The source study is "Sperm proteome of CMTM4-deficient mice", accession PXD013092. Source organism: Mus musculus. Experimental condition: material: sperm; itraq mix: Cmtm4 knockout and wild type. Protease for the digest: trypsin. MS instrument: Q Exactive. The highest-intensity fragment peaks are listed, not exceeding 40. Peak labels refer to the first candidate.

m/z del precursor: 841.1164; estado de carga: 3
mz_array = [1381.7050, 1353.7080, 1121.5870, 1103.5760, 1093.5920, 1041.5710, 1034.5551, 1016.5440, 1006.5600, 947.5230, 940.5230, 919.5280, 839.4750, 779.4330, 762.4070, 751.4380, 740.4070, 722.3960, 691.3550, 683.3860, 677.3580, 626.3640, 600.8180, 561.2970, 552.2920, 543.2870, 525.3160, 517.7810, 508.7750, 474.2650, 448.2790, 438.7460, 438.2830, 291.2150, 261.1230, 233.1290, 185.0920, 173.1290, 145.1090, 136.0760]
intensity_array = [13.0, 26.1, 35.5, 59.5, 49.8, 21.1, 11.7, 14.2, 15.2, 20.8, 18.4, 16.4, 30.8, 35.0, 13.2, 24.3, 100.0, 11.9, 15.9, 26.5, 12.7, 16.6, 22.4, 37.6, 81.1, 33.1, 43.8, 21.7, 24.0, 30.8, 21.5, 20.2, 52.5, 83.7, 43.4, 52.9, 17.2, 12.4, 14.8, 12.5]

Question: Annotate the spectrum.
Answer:
  136.08 imm. Y
  145.11 tag ion
  185.09 int PS
  233.13 int PY-CO
  261.12 int PY
  291.22 y1+
  438.28 y2+
  438.75 b6++
  448.28 b2+
  474.27 b7++
  508.78 b8-H2O++
  517.78 b8++
  525.32 y3+
  552.29 b9-H2O++
  561.30 b9++
  600.82 b10-H2O++
  626.36 y4+
  683.39 y5+
  691.36 b11++
  722.40 y6-H2O+
  740.41 y6+
  751.44 a5+
  762.41 b5-NH3+
  779.43 b5+
  839.48 y7+
  919.53 a7+
  940.52 y8+
  947.52 b7+
  1006.56 a8+
  1016.54 b8-H2O+
  1034.56 b8+
  1041.57 y9+
  1093.59 a9+
  1103.58 b9-H2O+
  1121.59 b9+
  1353.71 a11+
  1381.71 b11+

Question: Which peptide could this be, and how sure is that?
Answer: [iTRAQ4plex]-FRPSFPASSPYVTTVGGTSFK[iTRAQ4plex], probability 99%

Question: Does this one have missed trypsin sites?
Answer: None present.

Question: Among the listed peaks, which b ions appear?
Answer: b2, b5, b6, b7, b8, b9 and b11.

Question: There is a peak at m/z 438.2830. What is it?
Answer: m/z 438.2830 is assigned as y2+, that is, the last 2 residues (FK), charge 1+.